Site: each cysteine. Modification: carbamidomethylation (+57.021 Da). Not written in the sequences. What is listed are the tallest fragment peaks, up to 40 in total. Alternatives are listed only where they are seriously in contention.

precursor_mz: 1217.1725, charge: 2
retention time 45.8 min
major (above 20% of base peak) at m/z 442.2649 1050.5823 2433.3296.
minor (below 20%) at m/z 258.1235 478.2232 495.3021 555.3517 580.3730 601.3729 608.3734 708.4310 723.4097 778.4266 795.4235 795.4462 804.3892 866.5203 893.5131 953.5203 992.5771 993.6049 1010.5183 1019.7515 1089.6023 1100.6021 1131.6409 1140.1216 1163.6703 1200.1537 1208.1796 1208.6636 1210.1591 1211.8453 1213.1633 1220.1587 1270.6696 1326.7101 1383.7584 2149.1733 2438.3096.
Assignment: GVQPLLDAVVDYLPSPVDIPPTK
ID confidence: 0.99
Next best: -
Molecular formula: C113H181N25O34; Theoretical neutral mass: 2432.3203 Da; Precursor mass error: +4.2 ppm; Backbone bonds with an ion: 12 of 22; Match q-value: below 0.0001; Protein: Elongation factor G (fusA, B8H414); Location: 267-289
Ion assignments:
y4: 442.2649
b5: 495.3021
y5: 555.3517
b6: 608.3734
b7: 723.4097
b9: 893.5131
y9: 953.5203
b10: 992.5771
y10: 1050.5823
b11-H2O: 1089.6023
y11: 1163.6703
prec-H2O 2+: 1208.1796
prec-NH3 2+: 1208.6636
b12: 1270.6696
y12: 1326.7101
b13: 1383.7584
y20: 2149.1733
prec: 2433.3296

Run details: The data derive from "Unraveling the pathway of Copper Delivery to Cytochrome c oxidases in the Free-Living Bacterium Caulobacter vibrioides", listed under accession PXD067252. organism=Caulobacter vibrioides NA1000. Conditions of this sample: strain: NA1000; material: whole cells. The protein sample was treated with trypsin for digestion. The peptides were measured on timsTOF Pro.